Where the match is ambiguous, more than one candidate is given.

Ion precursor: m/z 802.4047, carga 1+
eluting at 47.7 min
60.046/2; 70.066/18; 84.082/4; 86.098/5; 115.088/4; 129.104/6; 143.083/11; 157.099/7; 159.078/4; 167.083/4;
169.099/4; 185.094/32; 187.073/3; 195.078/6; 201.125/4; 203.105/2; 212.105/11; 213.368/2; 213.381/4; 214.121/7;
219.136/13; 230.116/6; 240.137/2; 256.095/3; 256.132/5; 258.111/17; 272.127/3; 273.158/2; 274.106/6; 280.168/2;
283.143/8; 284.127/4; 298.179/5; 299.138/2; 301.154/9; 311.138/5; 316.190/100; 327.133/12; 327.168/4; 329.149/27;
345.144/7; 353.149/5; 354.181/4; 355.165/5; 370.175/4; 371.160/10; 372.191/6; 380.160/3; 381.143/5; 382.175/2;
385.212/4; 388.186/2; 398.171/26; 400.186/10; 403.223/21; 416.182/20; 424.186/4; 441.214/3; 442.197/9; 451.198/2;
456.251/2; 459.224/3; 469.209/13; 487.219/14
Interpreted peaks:
219.136  y2
316.190  y3
403.223  y4
143.083  b2
214.121  b3
329.149  b4
400.186  b5
487.219  b6
201.125  y2-H2O
298.179  y3-H2O
385.212  y4-H2O
456.251  y5-H2O
311.138  b4-H2O
382.175  b5-H2O
469.209  b6-H2O
115.088  a2
301.154  a4
372.191  a5
459.224  a6
157.099  int(SP-CO)
159.078  int(AS)
167.083  int(SP-H2O)
185.094  int(SP)
187.073  int(AD)
256.095  int(DAS-H2O)
256.132  int(ASP)
258.111  int(AAD)
272.127  int(SPS)
274.106  int(DAS)
345.144  int(ADAS)
371.160  int(DASP)
60.046  imm. S
70.066  imm. P
86.098  imm. L/I
Best candidate: AAADASPSL - 0.99
Molecular formula: C33H55N9O14
Calculated monoisotopic mass: 801.3868 Da
Precursor error: +13.2 ppm
Cleavages seen: 6 of 8
From protein: Erythroid differentiation-related factor 1 (EDRF1, Q3B7T1)
Residues: 1139-1147
Protein's organism: Homo sapiens
Order taken from the database: S8-L9

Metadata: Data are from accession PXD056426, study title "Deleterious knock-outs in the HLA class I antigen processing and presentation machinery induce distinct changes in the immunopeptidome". The sample was sourced from Homo sapiens. The sample: strain: HAP1; material: cultured cells; extract: HLA class I immunopeptides (W6/32 immunoprecipitation). Sample preparation did not include digestion with a protease. The measurements used Q Exactive HF as the mass spectrometer and HCD for fragmentation.